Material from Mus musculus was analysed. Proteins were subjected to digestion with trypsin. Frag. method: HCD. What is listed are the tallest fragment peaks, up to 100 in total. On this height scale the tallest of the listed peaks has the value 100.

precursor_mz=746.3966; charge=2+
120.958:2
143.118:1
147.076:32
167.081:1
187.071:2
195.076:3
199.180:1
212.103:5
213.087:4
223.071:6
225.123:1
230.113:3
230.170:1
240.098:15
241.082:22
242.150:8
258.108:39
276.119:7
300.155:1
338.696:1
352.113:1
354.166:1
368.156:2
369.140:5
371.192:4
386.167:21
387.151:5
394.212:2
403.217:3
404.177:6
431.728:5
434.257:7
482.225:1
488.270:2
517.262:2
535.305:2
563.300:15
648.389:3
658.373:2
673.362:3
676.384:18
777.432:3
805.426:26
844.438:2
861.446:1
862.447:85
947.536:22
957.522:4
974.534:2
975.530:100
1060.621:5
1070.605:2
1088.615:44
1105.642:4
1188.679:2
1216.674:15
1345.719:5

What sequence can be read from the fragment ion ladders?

The precursor is at m/z 746.3966, its charge is 2+, and its neutral mass is 1490.779 Da.

We read the y series from the C-terminus, starting from water plus a proton (19.018):
y1 147.076: +128.058 = Q
y2 276.119: +129.043 = E
y3 404.177: +128.058 = Q
y4 517.262: +113.085 = L/I
Subtracting the last y ion from MH+: 974.52 = a gap, left open

b series, reading in from the N-terminus, initial value a proton (1.007):
b1 434.257: +433.250 = E with the terminal +304.21
b2 563.300: +129.043 = E
b3 676.384: +113.084 = L/I
b4 805.426: +129.042 = E
b5 862.447: +57.021 = G
b6 975.530: +113.083 = L/I
b7 1088.615: +113.085 = L/I
b8 1216.674: +128.059 = Q
b9 1345.719: +129.045 = E
Difference between MH+ less water and the last b ion: 128.06 = Q

So the match is [+304.2071]-EELEGLIQEQ, and its mass works out to 1490.779 Da. Telling L from I takes more than these masses.

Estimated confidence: 99%
Annotated peaks: 147.076 (y1) | 276.119 (y2) | 404.177 (y3) | 517.262 (y4) | 434.257 (b1) | 563.300 (b2) | 676.384 (b3) | 805.426 (b4) | 862.447 (b5) | 975.530 (b6) | 1088.615 (b7) | 1216.674 (b8) | 1345.719 (b9) | 258.108 (y2-H2O) | 386.167 (y3-H2O) | 387.151 (y3-NH3) | 658.373 (b3-H2O) | 844.438 (b5-H2O) | 957.522 (b6-H2O) | 1070.605 (b7-H2O) | 535.305 (a2) | 648.389 (a3) | 777.432 (a4) | 947.536 (a6) | 1060.621 (a7) | 1188.679 (a8) | 187.071 (int EG) | 242.150 (int IQ) | 300.155 (int LEG) | 371.192 (int IQE)